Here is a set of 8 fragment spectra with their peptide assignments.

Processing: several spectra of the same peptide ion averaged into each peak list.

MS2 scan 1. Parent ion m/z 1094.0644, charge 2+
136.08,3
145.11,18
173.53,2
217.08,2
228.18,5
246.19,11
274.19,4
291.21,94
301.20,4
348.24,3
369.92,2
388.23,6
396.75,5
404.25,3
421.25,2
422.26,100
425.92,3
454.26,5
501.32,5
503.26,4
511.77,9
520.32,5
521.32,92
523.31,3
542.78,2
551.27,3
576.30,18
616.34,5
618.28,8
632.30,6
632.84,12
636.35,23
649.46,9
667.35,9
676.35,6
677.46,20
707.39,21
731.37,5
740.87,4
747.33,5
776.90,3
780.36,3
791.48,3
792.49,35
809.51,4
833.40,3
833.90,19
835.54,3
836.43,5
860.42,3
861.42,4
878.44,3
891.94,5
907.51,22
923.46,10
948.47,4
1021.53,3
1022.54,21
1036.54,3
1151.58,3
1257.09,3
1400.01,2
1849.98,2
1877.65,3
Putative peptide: [+144.1021]-FLK[+144.1021]DDDELSEADVMK[+144.1021]
Posterior probability: 99%
Peak identities:
136.08,3 (n/a)
145.11,18 (intact tag)
173.53,2 (n/a)
217.08,2 (int SE)
228.18,5 (n/a)
246.19,11 (n/a)
274.19,4 (y1-NH3)
291.21,94 (y1)
301.20,4 (n/a)
348.24,3 (n/a)
369.92,2 (n/a)
388.23,6 (int K[+144.1021]D)
396.75,5 (n/a)
404.25,3 (y2-H2O)
421.25,2 (n/a)
422.26,100 (y2)
425.92,3 (n/a)
454.26,5 (n/a)
501.32,5 (int LK[+144.1021]D)
503.26,4 (int K[+144.1021]DD)
511.77,9 (n/a)
520.32,5 (n/a)
521.32,92 (y3)
523.31,3 (n/a)
542.78,2 (n/a)
551.27,3 (n/a)
576.30,18 (b7++)
616.34,5 (int LK[+144.1021]DD)
618.28,8 (int K[+144.1021]DDD)
632.30,6 (y10-NH3++)
632.84,12 (b8++)
636.35,23 (y4)
649.46,9 (a3)
667.35,9 (b9-H2O++)
676.35,6 (b9++)
677.46,20 (b3)
707.39,21 (y5)
731.37,5 (n/a)
740.87,4 (b10++)
747.33,5 (y12-NH3++)
776.90,3 (n/a)
780.36,3 (n/a)
791.48,3 (n/a)
792.49,35 (b4)
809.51,4 (n/a)
833.40,3 (n/a)
833.90,19 (b12++)
835.54,3 (n/a)
836.43,5 (y6)
860.42,3 (n/a)
861.42,4 (n/a)
878.44,3 (n/a)
891.94,5 (y13++)
907.51,22 (b5)
923.46,10 (y7)
948.47,4 (y14++)
1021.53,3 (n/a)
1022.54,21 (b6)
1036.54,3 (y8)
1151.58,3 (b7)
1257.09,3 (n/a)
1400.01,2 (n/a)
1849.98,2 (n/a)
1877.65,3 (n/a)

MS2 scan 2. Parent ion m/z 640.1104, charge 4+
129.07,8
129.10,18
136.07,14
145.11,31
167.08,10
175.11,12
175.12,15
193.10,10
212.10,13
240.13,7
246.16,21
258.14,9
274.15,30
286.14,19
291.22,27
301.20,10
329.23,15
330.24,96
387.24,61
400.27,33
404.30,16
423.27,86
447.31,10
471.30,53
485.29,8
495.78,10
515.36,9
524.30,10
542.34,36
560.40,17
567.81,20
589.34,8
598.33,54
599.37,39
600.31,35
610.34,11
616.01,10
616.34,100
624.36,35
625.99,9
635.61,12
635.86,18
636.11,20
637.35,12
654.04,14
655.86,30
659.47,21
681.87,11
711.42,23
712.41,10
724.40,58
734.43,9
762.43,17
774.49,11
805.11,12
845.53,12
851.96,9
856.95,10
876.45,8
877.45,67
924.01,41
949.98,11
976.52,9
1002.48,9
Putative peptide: [+144.1021]-EIPNIPK[+144.1021]DDISSDADVIK[+144.1021]R
Posterior probability: 99%
Peak identities:
129.07,8 (n/a)
129.10,18 (n/a)
136.07,14 (n/a)
145.11,31 (intact tag)
167.08,10 (n/a)
175.11,12 (n/a)
175.12,15 (y1)
193.10,10 (n/a)
212.10,13 (int PN)
240.13,7 (n/a)
246.16,21 (a1)
258.14,9 (n/a)
274.15,30 (b1)
286.14,19 (int ADV)
291.22,27 (n/a)
301.20,10 (n/a)
329.23,15 (n/a)
330.24,96 (y4++)
387.24,61 (b2)
400.27,33 (n/a)
404.30,16 (n/a)
423.27,86 (y6++)
447.31,10 (y2)
471.30,53 (n/a)
485.29,8 (int PK[+144.1021]D)
495.78,10 (n/a)
515.36,9 (n/a)
524.30,10 (y8++)
542.34,36 (n/a)
560.40,17 (y3)
567.81,20 (y9++)
589.34,8 (b8-H2O++)
598.33,54 (b4)
599.37,39 (n/a)
600.31,35 (int PK[+144.1021]DD)
610.34,11 (n/a)
616.01,10 (n/a)
616.34,100 (y14+++)
624.36,35 (y10++)
625.99,9 (n/a)
635.61,12 (precursor-H2O++++)
635.86,18 (precursor-NH3++++)
636.11,20 (precursor-NH3++++ M+1)
637.35,12 (n/a)
654.04,14 (y15+++)
655.86,30 (b9++)
659.47,21 (y4)
681.87,11 (y11++)
711.42,23 (b5)
712.41,10 (b10++)
724.40,58 (y17+++)
734.43,9 (n/a)
762.43,17 (n/a)
774.49,11 (y5)
805.11,12 (n/a)
845.53,12 (y6)
851.96,9 (n/a)
856.95,10 (b13++)
876.45,8 (n/a)
877.45,67 (n/a)
924.01,41 (y14++)
949.98,11 (b15++)
976.52,9 (n/a)
1002.48,9 (n/a)

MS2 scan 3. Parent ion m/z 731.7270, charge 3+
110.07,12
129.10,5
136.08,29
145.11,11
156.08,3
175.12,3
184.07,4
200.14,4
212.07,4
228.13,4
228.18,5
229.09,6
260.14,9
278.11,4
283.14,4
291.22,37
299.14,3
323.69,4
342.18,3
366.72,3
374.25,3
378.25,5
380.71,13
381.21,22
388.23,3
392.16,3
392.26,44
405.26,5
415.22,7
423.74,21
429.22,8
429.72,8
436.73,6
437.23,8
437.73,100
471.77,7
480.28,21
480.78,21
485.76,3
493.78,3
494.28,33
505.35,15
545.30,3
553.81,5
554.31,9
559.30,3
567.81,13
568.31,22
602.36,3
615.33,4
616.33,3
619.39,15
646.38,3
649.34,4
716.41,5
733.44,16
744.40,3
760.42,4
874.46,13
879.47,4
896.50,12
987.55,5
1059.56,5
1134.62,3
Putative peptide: [+144.1021]-DK[+144.1021]NNNIFYYNNLTK[+144.1021]
Posterior probability: 99%
Peak identities:
110.07,12 (n/a)
129.10,5 (n/a)
136.08,29 (immonium Y)
145.11,11 (intact tag)
156.08,3 (n/a)
175.12,3 (n/a)
184.07,4 (n/a)
200.14,4 (int NI-CO)
212.07,4 (n/a)
228.13,4 (int NI)
228.18,5 (n/a)
229.09,6 (int NN)
260.14,9 (b1)
278.11,4 (int YN)
283.14,4 (n/a)
291.22,37 (y1)
299.14,3 (n/a)
323.69,4 (b3++)
342.18,3 (int NNI)
366.72,3 (n/a)
374.25,3 (y2-H2O)
378.25,5 (n/a)
380.71,13 (b4++)
381.21,22 (n/a)
388.23,3 (n/a)
392.16,3 (int YNN)
392.26,44 (y2)
405.26,5 (n/a)
415.22,7 (n/a)
423.74,21 (n/a)
429.22,8 (b5-NH3++)
429.72,8 (b5-NH3++ M+1)
436.73,6 (n/a)
437.23,8 (n/a)
437.73,100 (b5++)
471.77,7 (n/a)
480.28,21 (n/a)
480.78,21 (n/a)
485.76,3 (b6-NH3++)
493.78,3 (n/a)
494.28,33 (b6++)
505.35,15 (y3)
545.30,3 (n/a)
553.81,5 (n/a)
554.31,9 (n/a)
559.30,3 (b7-NH3++)
567.81,13 (b7++)
568.31,22 (n/a)
602.36,3 (y4-NH3)
615.33,4 (int K[+144.1021]NNN)
616.33,3 (n/a)
619.39,15 (y4)
646.38,3 (b3)
649.34,4 (b8++)
716.41,5 (y5-NH3)
733.44,16 (y5)
744.40,3 (n/a)
760.42,4 (b4)
874.46,13 (b5)
879.47,4 (y6-NH3)
896.50,12 (y6)
987.55,5 (b6)
1059.56,5 (y7)
1134.62,3 (b7)

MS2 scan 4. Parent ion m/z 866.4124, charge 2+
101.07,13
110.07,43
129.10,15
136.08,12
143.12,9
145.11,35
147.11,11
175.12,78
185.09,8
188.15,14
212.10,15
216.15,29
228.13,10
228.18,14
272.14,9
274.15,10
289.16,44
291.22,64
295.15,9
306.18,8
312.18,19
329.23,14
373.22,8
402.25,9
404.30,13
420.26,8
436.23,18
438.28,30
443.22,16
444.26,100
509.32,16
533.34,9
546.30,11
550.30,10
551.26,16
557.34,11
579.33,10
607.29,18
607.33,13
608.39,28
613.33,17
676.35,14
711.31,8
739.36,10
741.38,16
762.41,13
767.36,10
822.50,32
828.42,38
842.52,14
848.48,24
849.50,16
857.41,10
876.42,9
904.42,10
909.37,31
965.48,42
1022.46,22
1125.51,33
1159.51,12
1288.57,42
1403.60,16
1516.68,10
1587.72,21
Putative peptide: [+144.1021]-ALDYC[+57.0215]HSQGIMHR
Posterior probability: 99%
Peak identities:
101.07,13 (immonium Q)
110.07,43 (immonium H)
129.10,15 (n/a)
136.08,12 (immonium Y)
143.12,9 (n/a)
145.11,35 (intact tag)
147.11,11 (n/a)
175.12,78 (y1)
185.09,8 (n/a)
188.15,14 (a1)
212.10,15 (n/a)
216.15,29 (b1)
228.13,10 (n/a)
228.18,14 (n/a)
272.14,9 (n/a)
274.15,10 (n/a)
289.16,44 (n/a)
291.22,64 (n/a)
295.15,9 (y2-NH3)
306.18,8 (n/a)
312.18,19 (y2)
329.23,14 (b2)
373.22,8 (n/a)
402.25,9 (n/a)
404.30,13 (n/a)
420.26,8 (n/a)
436.23,18 (n/a)
438.28,30 (n/a)
443.22,16 (y3)
444.26,100 (b3)
509.32,16 (n/a)
533.34,9 (n/a)
546.30,11 (n/a)
550.30,10 (n/a)
551.26,16 (b8-H2O++)
557.34,11 (n/a)
579.33,10 (a4)
607.29,18 (n/a)
607.33,13 (b4)
608.39,28 (n/a)
613.33,17 (y5)
676.35,14 (n/a)
711.31,8 (n/a)
739.36,10 (a5)
741.38,16 (y6)
762.41,13 (n/a)
767.36,10 (b5)
822.50,32 (n/a)
828.42,38 (y7)
842.52,14 (n/a)
848.48,24 (n/a)
849.50,16 (n/a)
857.41,10 (precursor-H2O++)
876.42,9 (a6)
904.42,10 (b6)
909.37,31 (n/a)
965.48,42 (y8)
1022.46,22 (n/a)
1125.51,33 (y9)
1159.51,12 (b9-NH3)
1288.57,42 (y10)
1403.60,16 (y11)
1516.68,10 (y12)
1587.72,21 (n/a)

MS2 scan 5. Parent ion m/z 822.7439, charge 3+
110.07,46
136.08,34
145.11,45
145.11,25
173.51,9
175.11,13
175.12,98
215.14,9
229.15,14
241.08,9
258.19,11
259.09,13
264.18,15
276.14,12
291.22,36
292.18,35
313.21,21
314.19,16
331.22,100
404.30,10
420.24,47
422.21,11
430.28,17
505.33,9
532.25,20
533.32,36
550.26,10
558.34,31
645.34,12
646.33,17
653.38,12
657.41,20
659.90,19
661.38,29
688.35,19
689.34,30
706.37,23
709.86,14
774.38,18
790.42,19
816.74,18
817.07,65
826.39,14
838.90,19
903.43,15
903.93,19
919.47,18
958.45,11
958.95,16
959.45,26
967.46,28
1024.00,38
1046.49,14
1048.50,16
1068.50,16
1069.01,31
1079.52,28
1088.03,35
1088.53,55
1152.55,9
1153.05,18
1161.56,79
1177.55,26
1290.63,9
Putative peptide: [+144.1021]-FQLQEEEELLGYHPYDRR
Posterior probability: 99%
Peak identities:
110.07,46 (immonium H)
136.08,34 (immonium Y)
145.11,45 (intact tag)
145.11,25 (n/a)
173.51,9 (n/a)
175.11,13 (n/a)
175.12,98 (y1)
215.14,9 (n/a)
229.15,14 (n/a)
241.08,9 (int EE-H2O)
258.19,11 (n/a)
259.09,13 (int EE)
264.18,15 (a1)
276.14,12 (n/a)
291.22,36 (n/a)
292.18,35 (b1)
313.21,21 (y2-H2O)
314.19,16 (y2-NH3)
331.22,100 (y2)
404.30,10 (n/a)
420.24,47 (b2)
422.21,11 (y6++)
430.28,17 (n/a)
505.33,9 (a3)
532.25,20 (y8++)
533.32,36 (b3)
550.26,10 (n/a)
558.34,31 (n/a)
645.34,12 (y10++)
646.33,17 (n/a)
653.38,12 (n/a)
657.41,20 (n/a)
659.90,19 (n/a)
661.38,29 (b4)
688.35,19 (y5-H2O)
689.34,30 (y5-NH3)
706.37,23 (y5)
709.86,14 (y11++)
774.38,18 (y12++)
790.42,19 (b5)
816.74,18 (precursor-H2O+++)
817.07,65 (precursor-NH3+++)
826.39,14 (y6-NH3)
838.90,19 (y13++)
903.43,15 (y14++)
903.93,19 (y14++ M+1)
919.47,18 (b6)
958.45,11 (y15-H2O++)
958.95,16 (y15-NH3++)
959.45,26 (y15-NH3++ M+1)
967.46,28 (y15++)
1024.00,38 (y16++)
1046.49,14 (y8-NH3)
1048.50,16 (b7)
1068.50,16 (b16++)
1069.01,31 (b16++ M+1)
1079.52,28 (y17-NH3++)
1088.03,35 (y17++)
1088.53,55 (y17++ M+1)
1152.55,9 (n/a)
1153.05,18 (n/a)
1161.56,79 (n/a)
1177.55,26 (b8)
1290.63,9 (b9)

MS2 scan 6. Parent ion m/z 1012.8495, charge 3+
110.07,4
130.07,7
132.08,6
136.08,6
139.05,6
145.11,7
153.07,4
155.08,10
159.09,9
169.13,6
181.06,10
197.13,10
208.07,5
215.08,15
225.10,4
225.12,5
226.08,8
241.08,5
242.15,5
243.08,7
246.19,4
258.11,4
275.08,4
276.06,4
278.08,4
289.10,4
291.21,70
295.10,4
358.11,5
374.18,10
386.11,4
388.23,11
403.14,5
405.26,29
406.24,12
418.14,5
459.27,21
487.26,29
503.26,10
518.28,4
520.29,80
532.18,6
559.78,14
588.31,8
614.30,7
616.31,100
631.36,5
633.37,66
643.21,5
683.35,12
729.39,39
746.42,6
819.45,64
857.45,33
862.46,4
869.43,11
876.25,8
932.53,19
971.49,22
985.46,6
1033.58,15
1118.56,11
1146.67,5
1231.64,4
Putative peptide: [+144.1021]-DNLELQNFLQNC[+57.0215]QELTLWINDK[+144.1021]
Posterior probability: 99%
Peak identities:
110.07,4 (n/a)
130.07,7 (n/a)
132.08,6 (n/a)
136.08,6 (n/a)
139.05,6 (n/a)
145.11,7 (intact tag)
153.07,4 (n/a)
155.08,10 (n/a)
159.09,9 (immonium W)
169.13,6 (n/a)
181.06,10 (n/a)
197.13,10 (n/a)
208.07,5 (n/a)
215.08,15 (n/a)
225.10,4 (n/a)
225.12,5 (n/a)
226.08,8 (n/a)
241.08,5 (n/a)
242.15,5 (int LQ)
243.08,7 (n/a)
246.19,4 (n/a)
258.11,4 (int QE)
275.08,4 (int NC[+57.0215])
276.06,4 (n/a)
278.08,4 (n/a)
289.10,4 (int C[+57.0215]Q)
291.21,70 (y1)
295.10,4 (n/a)
358.11,5 (n/a)
374.18,10 (b2)
386.11,4 (n/a)
388.23,11 (y2-H2O)
403.14,5 (int QNC[+57.0215])
405.26,29 (n/a)
406.24,12 (y2)
418.14,5 (int C[+57.0215]QE)
459.27,21 (a3)
487.26,29 (b3)
503.26,10 (y3-NH3)
518.28,4 (n/a)
520.29,80 (y3)
532.18,6 (int NC[+57.0215]QE)
559.78,14 (n/a)
588.31,8 (a4)
614.30,7 (n/a)
616.31,100 (b4)
631.36,5 (n/a)
633.37,66 (y4)
643.21,5 (n/a)
683.35,12 (n/a)
729.39,39 (b5)
746.42,6 (n/a)
819.45,64 (y5)
857.45,33 (b6)
862.46,4 (n/a)
869.43,11 (n/a)
876.25,8 (n/a)
932.53,19 (y6)
971.49,22 (b7)
985.46,6 (n/a)
1033.58,15 (y7)
1118.56,11 (b8)
1146.67,5 (y8)
1231.64,4 (b9)

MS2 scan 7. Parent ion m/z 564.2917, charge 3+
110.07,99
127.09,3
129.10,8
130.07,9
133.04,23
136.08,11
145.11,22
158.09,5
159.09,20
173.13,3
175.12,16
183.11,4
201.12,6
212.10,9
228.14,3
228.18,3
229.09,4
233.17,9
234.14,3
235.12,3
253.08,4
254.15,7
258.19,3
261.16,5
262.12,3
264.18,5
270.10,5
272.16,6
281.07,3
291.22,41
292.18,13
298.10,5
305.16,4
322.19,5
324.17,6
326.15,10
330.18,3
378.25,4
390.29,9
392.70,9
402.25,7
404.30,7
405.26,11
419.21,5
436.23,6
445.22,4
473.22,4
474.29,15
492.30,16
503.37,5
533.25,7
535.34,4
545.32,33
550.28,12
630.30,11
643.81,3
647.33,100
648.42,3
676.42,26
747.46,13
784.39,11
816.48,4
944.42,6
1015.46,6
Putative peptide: [+144.1021]-FLSALAC[+57.0215]HPNNFR
Posterior probability: 99%
Peak identities:
110.07,99 (immonium H)
127.09,3 (n/a)
129.10,8 (n/a)
130.07,9 (n/a)
133.04,23 (immonium C(cam))
136.08,11 (n/a)
145.11,22 (intact tag)
158.09,5 (y1-NH3)
159.09,20 (n/a)
173.13,3 (int LS-CO)
175.12,16 (y1)
183.11,4 (int LS-H2O)
201.12,6 (int LS)
212.10,9 (int PN)
228.14,3 (n/a)
228.18,3 (n/a)
229.09,4 (int NN)
233.17,9 (n/a)
234.14,3 (n/a)
235.12,3 (int HP)
253.08,4 (n/a)
254.15,7 (int LSA-H2O)
258.19,3 (n/a)
261.16,5 (n/a)
262.12,3 (int NF)
264.18,5 (a1)
270.10,5 (int C[+57.0215]H-CO)
272.16,6 (int LSA)
281.07,3 (n/a)
291.22,41 (n/a)
292.18,13 (b1)
298.10,5 (int C[+57.0215]H)
305.16,4 (y2-NH3)
322.19,5 (y2)
324.17,6 (y5++)
326.15,10 (int PNN)
330.18,3 (n/a)
378.25,4 (n/a)
390.29,9 (n/a)
392.70,9 (n/a)
402.25,7 (n/a)
404.30,7 (n/a)
405.26,11 (b2)
419.21,5 (y3-NH3)
436.23,6 (y3)
445.22,4 (n/a)
473.22,4 (int PNNF)
474.29,15 (b3-H2O)
492.30,16 (b3)
503.37,5 (n/a)
533.25,7 (y4-NH3)
535.34,4 (n/a)
545.32,33 (b4-H2O)
550.28,12 (y4)
630.30,11 (y5-NH3)
643.81,3 (y11++)
647.33,100 (y5)
648.42,3 (a5)
676.42,26 (b5)
747.46,13 (b6)
784.39,11 (y6)
816.48,4 (n/a)
944.42,6 (y7)
1015.46,6 (y8)

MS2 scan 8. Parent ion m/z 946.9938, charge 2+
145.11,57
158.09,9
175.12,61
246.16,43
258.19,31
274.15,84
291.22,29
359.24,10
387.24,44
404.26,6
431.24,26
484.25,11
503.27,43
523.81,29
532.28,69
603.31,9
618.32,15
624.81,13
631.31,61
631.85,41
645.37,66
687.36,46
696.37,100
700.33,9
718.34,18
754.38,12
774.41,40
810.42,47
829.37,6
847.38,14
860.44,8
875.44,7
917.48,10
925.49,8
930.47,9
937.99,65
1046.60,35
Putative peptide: [+144.1021]-EIDESEK[+144.1021]EITQQR
Posterior probability: 99%
Peak identities:
145.11,57 (intact tag)
158.09,9 (y1-NH3)
175.12,61 (y1)
246.16,43 (a1)
258.19,31 (n/a)
274.15,84 (b1)
291.22,29 (n/a)
359.24,10 (a2)
387.24,44 (b2)
404.26,6 (n/a)
431.24,26 (y3)
484.25,11 (b3-H2O)
503.27,43 (n/a)
523.81,29 (y7++)
532.28,69 (y4)
603.31,9 (a4)
618.32,15 (int ESEK[+144.1021])
624.81,13 (b8++)
631.31,61 (b4)
631.85,41 (y9++)
645.37,66 (y5)
687.36,46 (y10-H2O++)
696.37,100 (y10++)
700.33,9 (b5-H2O)
718.34,18 (b5)
754.38,12 (n/a)
774.41,40 (y6)
810.42,47 (y12++)
829.37,6 (b6-H2O)
847.38,14 (b6)
860.44,8 (n/a)
875.44,7 (n/a)
917.48,10 (n/a)
925.49,8 (n/a)
930.47,9 (n/a)
937.99,65 (precursor-H2O++)
1046.60,35 (y7)

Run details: Sampled organism(s): Plasmodium falciparum. The fragments were produced by HCD.